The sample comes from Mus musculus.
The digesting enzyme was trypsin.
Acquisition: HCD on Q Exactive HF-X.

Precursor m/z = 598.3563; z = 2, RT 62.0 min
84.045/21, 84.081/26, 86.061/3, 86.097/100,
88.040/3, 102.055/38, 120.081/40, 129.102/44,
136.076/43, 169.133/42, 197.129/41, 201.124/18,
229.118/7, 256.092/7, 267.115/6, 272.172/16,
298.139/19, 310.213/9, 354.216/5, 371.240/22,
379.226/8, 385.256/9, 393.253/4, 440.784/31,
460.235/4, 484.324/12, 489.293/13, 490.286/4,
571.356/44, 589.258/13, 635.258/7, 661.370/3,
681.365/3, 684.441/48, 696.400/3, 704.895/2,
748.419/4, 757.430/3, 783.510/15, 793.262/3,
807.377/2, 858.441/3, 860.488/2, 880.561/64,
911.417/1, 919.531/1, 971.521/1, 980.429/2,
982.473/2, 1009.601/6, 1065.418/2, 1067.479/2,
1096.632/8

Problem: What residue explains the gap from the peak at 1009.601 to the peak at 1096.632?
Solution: Subtraction gives 87.031, which matches the residue mass of serine (S) (87.032).

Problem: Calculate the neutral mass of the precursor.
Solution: Applying (m/z − 1.00728) × 2 yields 1194.698 Da.

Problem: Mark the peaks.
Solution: 371.240 [y3 +PVR] | 484.324 [y4 +L] | 571.356 [y5 +S] | 684.441 [y6 +L] | 783.510 [y7 +V] | 880.561 [y8 +P] | 440.784 [y8^2+] | 1009.601 [y9 +E] | 1096.632 [y10 +S] | 354.216 [y3-17] | 298.139 [b3-18] | 169.133 [int PV-28] | 197.129 [int PV] | 201.124 [int LS] | 310.213 [int PVL] | 84.045 [E-18 immonium] | 86.097 [L/I immonium] | 102.055 [E immonium]

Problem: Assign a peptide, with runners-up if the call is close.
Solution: VSEPVLSLPVR
Probability: 99%
Runners-up: none in contention

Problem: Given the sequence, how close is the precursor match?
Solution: The theoretical value, m/z 598.3559, yields a relative error of +0.7 ppm.

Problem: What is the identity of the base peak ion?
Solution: That peak, m/z 86.097, is L/I immonium: the immonium ion of leucine or isoleucine.

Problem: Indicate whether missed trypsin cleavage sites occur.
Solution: Count: 0.